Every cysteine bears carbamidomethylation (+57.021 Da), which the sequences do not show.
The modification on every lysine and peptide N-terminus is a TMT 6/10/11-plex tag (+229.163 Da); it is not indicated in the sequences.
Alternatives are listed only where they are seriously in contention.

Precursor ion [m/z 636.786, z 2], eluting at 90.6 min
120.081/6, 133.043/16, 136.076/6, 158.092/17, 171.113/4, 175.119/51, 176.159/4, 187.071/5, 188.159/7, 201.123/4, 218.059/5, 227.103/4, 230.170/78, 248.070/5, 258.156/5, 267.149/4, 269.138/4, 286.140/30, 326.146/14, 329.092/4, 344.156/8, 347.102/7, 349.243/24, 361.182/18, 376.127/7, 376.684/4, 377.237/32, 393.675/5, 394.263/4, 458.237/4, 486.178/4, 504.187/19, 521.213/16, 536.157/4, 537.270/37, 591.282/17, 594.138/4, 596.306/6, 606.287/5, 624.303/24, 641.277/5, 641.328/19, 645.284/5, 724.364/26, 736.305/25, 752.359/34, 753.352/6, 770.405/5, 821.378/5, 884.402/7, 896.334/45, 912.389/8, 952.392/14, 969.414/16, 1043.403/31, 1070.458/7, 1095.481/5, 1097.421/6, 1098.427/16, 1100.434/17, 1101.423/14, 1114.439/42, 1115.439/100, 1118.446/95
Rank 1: FCSQCGER
Assignment confidence: near certain, 99%
Modified residues: only the fixed ones | Molecular formula: C48[13C]4H82N15[15N]O17S2 | Intensity explained: 51% | Cleavages seen: 7 of 7 | Protein match: E3 ubiquitin-protein ligase RNF213 (RNF213, Q63HN8) | Organism: Homo sapiens | Measured neutral mass: 1271.557 Da | Residues whose order the peaks leave open: none
Fragment ions:
120.081	F immonium
133.043	C(cam) immonium
158.092	y1-NH3
175.119	y1
230.170	intact tag
329.092	internal-CGE-H2O
344.156	y3-NH3
347.102	internal-CGE
349.243	a1
361.182	y3
376.127	internal-CSQ
377.237	b1
504.187	y4-NH3
521.213	y4
536.157	internal-CSQC
537.270	b2
596.306	a3
606.287	b3-H2O
624.303	b3
724.364	a4
736.305	y6
752.359	b4
896.334	y7
912.389	b5
952.392	b6-NH3
969.414	b6

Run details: Organism: Homo sapiens. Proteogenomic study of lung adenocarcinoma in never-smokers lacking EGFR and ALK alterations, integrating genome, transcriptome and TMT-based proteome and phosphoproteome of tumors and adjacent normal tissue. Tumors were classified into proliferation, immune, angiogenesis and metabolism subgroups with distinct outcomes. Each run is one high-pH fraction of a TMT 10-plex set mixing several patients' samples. Conditions of this sample: material: lung tissue; clinical group: never-smoker lung adenocarcinoma without EGFR or ALK alteration; extract: tryptic peptides, high-pH reversed-phase fraction, global proteome; fraction: 14. The proteins were cleaved with trypsin. Acquired on Q Exactive with HCD.